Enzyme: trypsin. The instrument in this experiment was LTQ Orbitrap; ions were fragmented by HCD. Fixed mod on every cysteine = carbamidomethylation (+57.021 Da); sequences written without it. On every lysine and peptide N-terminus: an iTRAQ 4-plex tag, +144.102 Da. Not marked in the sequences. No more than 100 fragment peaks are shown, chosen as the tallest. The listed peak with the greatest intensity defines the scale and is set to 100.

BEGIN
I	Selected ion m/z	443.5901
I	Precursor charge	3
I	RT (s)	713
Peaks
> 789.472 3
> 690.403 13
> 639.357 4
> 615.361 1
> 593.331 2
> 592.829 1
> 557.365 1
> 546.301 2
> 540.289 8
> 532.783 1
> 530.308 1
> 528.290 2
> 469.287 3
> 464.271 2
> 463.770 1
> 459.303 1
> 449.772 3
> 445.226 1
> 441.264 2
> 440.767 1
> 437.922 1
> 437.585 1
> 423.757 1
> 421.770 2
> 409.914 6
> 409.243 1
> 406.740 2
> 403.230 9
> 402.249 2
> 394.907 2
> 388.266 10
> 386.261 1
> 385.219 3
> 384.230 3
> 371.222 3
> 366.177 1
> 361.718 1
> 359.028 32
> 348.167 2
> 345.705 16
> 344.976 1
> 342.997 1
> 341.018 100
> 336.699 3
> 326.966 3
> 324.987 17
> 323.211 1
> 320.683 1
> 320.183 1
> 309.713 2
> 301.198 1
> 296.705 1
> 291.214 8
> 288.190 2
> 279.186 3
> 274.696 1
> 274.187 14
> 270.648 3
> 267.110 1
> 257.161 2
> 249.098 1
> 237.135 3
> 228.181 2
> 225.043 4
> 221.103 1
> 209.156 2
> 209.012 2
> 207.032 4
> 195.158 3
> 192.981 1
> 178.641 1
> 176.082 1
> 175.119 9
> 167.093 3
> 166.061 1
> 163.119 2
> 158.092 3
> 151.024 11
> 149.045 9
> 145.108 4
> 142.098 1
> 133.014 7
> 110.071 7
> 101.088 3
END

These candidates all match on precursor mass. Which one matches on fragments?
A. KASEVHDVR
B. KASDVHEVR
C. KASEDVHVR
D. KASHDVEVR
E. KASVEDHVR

B, KASDVHEVR. Matches (b and y ions) = 6 for A, 14 for B, 5 for C, 7 for D and 6 for E.

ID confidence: 99%
Peak annotations:
110.07 → H immonium
145.11 → intact tag
158.09 → y1-NH3
175.12 → y1
209.16 → b1(2+)
257.16 → y2-NH3
270.65 → y4(2+)
274.19 → y2
279.19 → b3-H2O(2+)
288.19 → b3(2+)
320.18 → y5(2+)
336.70 → b4-H2O(2+)
345.71 → b4(2+)
348.17 → internal-VHE-H2O
366.18 → internal-VHE
385.22 → y3-H2O
403.23 → y3
437.59 → prec-H2O(3+)
437.92 → prec-H2O(3+) 13C
463.77 → b6(2+)
528.29 → b7(2+)
540.29 → y4
557.37 → b3-H2O
639.36 → y5
690.40 → b4
789.47 → b5